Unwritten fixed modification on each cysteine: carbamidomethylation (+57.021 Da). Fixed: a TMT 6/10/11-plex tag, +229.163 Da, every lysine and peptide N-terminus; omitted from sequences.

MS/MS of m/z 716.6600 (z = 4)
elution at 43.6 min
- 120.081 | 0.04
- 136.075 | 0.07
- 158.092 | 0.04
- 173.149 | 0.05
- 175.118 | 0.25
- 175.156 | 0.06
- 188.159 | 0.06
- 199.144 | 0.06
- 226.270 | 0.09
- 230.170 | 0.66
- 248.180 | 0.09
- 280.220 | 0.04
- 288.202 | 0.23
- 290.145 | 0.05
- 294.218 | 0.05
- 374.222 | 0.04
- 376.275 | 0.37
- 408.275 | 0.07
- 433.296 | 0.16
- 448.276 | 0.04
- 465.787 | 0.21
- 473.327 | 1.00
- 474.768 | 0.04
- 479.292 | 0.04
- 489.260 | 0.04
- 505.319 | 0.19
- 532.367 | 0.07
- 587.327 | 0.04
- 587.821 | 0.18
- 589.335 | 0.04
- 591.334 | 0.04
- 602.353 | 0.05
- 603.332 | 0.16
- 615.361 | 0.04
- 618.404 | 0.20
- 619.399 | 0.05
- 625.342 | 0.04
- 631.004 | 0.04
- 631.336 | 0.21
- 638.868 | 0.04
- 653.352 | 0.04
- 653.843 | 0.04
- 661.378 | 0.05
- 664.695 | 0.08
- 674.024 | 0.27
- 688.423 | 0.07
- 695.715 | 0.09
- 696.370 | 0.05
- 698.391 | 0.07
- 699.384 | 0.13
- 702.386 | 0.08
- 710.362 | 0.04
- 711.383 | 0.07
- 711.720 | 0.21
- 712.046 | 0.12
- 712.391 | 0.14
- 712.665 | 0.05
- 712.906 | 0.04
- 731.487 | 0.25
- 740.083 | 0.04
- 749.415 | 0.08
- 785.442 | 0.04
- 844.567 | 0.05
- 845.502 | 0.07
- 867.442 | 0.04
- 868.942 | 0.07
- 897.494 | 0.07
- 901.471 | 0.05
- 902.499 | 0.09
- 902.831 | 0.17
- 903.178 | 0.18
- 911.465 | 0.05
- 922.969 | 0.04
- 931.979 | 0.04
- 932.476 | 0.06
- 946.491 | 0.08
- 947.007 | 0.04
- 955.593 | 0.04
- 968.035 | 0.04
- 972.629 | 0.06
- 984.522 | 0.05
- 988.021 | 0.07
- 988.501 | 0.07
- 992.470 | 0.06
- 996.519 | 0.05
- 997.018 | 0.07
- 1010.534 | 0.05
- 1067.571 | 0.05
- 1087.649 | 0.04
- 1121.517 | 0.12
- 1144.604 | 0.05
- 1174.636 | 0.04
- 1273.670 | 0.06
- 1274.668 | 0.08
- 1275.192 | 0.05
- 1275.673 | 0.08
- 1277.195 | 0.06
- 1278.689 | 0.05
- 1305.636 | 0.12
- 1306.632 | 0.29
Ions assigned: 230.170 is cleaved tag | 376.275 is y1+ | 674.024 is b11+++ | 731.487 is y4+ | 631.336 is b10+++ | 465.787 is b4++ | 711.720 is b12+++ | 618.404 is y3+ | 505.319 is y2+ | 587.821 is b6++ | 749.415 is b13+++ | 845.502 is y10++ | 408.275 is b3++ | 972.629 is y6+ | 844.567 is y5+ | 1010.534 is b11++ | 294.218 is b1++ | 602.353 is y11+++ | 1174.636 is b6+ | 710.362 is b8++ | 1087.649 is y7+ | 955.593 is y6-NH3+
Top hit: KVEN(deam)EDMNKDQILLEK [0.98]
Calculated monoisotopic mass: 2862.6184 Da
Precursor mass error: -2.6 ppm
Backbone bonds with an ion: 13 of 15
Source protein: Septin-2 (SEPTIN2, Q15019)
Residues: 310-325

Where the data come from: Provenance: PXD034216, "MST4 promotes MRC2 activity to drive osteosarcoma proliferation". This one is from Homo sapiens. Sample conditions: strain: SaOS-2; material: osteosarcoma cells; tmt mix: MST4 overexpression and empty vector control, three replicates each. Cleavage enzyme: trypsin. Mass spectrometer: Orbitrap Fusion. Fragmentation method: HCD.